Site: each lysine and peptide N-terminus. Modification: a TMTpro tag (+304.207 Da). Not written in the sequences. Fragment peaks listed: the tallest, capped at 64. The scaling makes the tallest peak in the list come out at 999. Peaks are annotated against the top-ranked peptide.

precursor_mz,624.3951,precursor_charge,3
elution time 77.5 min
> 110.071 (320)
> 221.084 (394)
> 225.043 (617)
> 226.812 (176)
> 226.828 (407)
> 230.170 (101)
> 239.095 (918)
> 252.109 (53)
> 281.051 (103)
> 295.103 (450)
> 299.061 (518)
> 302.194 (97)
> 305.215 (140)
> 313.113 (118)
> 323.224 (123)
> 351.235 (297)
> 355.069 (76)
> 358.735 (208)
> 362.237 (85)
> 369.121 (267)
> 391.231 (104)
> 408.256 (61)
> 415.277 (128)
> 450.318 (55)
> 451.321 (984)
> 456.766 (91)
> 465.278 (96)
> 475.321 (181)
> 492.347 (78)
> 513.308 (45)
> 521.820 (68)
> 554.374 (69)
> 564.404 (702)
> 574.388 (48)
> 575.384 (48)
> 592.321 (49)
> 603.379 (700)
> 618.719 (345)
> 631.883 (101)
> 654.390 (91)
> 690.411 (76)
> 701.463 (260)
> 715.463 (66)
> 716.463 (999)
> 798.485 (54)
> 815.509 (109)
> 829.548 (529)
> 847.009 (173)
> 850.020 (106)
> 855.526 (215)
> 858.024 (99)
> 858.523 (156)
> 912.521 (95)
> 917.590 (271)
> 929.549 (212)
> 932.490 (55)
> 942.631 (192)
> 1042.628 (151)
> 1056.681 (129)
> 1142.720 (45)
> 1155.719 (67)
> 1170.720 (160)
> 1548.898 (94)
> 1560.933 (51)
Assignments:
imm(H) 110.071
internal NH 252.109
whole tag 305.215
y3++ 351.235
b1 362.237
y4++ 408.256
y1 451.321
y5-NH3++ 456.766
y5++ 465.278
b2 475.321
y6-NH3++ 513.308
y6++ 521.820
y2 564.404
a3 575.384
b3 603.379
p-NH3+++ 618.719
b9++ 654.390
y3 701.463
b4 716.463
y4-NH3 798.485
y4 815.509
b5 829.548
y5-NH3 912.521
y5 929.549
b6 942.631
y6 1042.628
b7 1056.681
a8 1142.720
y7 1155.719
b8 1170.720
Likeliest peptide: GLQLLINNHLK
How sure: high
Modifications: only the fixed ones; Intensity explained: 53%; Backbone bonds with an ion: 10 of 10; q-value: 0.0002

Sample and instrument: The digest was prepared with trypsin. Acquisition instrument: Orbitrap Fusion Lumos.